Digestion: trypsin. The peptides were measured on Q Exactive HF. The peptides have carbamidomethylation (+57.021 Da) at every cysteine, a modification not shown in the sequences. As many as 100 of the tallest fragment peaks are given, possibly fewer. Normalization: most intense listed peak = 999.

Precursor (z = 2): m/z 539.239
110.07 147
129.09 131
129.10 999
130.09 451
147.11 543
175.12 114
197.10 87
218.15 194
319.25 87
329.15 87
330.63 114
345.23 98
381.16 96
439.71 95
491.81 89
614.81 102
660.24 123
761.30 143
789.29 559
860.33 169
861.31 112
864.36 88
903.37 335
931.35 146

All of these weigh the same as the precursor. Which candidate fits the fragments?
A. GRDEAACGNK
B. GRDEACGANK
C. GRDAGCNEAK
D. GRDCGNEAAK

Candidate D. Matched b and y fragment ions: 3 for A, 3 for B, 5 for C and 7 for D.

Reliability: confident, 99%
Assigned peaks: 129.10 y1-H2O | 130.09 y1-NH3 | 147.11 y1 | 197.10 b2-NH3 | 218.15 y2 | 329.15 b3 | 330.63 b6^2+ | 660.24 b6 | 789.29 b7 | 860.33 b8